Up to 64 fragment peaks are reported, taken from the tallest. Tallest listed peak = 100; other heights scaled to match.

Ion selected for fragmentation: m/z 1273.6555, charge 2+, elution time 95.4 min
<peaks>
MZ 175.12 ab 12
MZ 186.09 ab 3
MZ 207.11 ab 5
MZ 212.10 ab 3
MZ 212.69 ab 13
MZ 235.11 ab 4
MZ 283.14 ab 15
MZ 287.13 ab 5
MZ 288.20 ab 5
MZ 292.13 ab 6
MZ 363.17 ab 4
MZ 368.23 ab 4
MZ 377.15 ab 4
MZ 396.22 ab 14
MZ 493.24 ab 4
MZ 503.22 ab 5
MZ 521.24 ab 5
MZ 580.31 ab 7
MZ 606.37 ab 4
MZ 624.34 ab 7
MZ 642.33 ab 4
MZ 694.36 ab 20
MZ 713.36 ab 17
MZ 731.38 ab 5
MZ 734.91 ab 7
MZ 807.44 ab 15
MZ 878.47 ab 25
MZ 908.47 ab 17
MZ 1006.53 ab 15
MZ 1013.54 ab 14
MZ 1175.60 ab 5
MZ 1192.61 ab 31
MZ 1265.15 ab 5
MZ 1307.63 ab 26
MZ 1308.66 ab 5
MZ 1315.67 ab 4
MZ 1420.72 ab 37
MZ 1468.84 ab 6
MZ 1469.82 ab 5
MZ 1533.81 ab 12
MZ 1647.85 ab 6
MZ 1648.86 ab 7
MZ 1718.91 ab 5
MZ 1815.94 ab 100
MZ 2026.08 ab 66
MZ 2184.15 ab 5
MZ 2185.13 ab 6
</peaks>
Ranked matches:
1. AYQGTPLPANILDWQALNYEIR 99%
PTMs: none
Error: -0.0 ppm
Explained intensity: 89%
Source protein: Serum amyloid P-component (APCS, P02743)
Residues: 191-212
Observed mass: 2545.296 Da
Residues whose order the peaks leave open: A1-Y2, G4-T5, P6-L7, Y19-E20
What each peak is:
<peaks>
MZ 175.12 ab 12 ion y1
MZ 186.09 ab 3 ion QG internal
MZ 207.11 ab 5 ion a2
MZ 212.10 ab 3 ion ?
MZ 212.69 ab 13 ion ?
MZ 235.11 ab 4 ion b2
MZ 283.14 ab 15 ion PAN internal
MZ 287.13 ab 5 ion QGT internal
MZ 288.20 ab 5 ion y2
MZ 292.13 ab 6 ion YQ internal
MZ 363.17 ab 4 ion b3
MZ 368.23 ab 4 ion ?
MZ 377.15 ab 4 ion ?
MZ 396.22 ab 14 ion LPAN internal
MZ 493.24 ab 4 ion ?
MZ 503.22 ab 5 ion b5-H2O
MZ 521.24 ab 5 ion b5
MZ 580.31 ab 7 ion y4
MZ 606.37 ab 4 ion ?
MZ 624.34 ab 7 ion PANILD internal
MZ 642.33 ab 4 ion ?
MZ 694.36 ab 20 ion y5
MZ 713.36 ab 17 ion b7-H2O
MZ 731.38 ab 5 ion b7
MZ 734.91 ab 7 ion ?
MZ 807.44 ab 15 ion y6
MZ 878.47 ab 25 ion y7
MZ 908.47 ab 17 ion y15++
MZ 1006.53 ab 15 ion y8
MZ 1013.54 ab 14 ion y17++
MZ 1175.60 ab 5 ion y9-NH3
MZ 1192.61 ab 31 ion y9
MZ 1265.15 ab 5 ion precursor-NH3++
MZ 1307.63 ab 26 ion y10
MZ 1308.66 ab 5 ion ?
MZ 1315.67 ab 4 ion ?
MZ 1420.72 ab 37 ion y11
MZ 1468.84 ab 6 ion ?
MZ 1469.82 ab 5 ion ?
MZ 1533.81 ab 12 ion y12
MZ 1647.85 ab 6 ion y13
MZ 1648.86 ab 7 ion y13 M+1
MZ 1718.91 ab 5 ion y14
MZ 1815.94 ab 100 ion y15
MZ 2026.08 ab 66 ion y17
MZ 2184.15 ab 5 ion y19
MZ 2185.13 ab 6 ion ?
</peaks>

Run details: Taxonomy: Homo sapiens. Experimental condition: material: lung tissue; clinical group: adjacent non-malignant lung tissue; method: nanoLC-MS/MS, Q Exactive Plus, data-dependent, label-free. Fragmentation technique: HCD.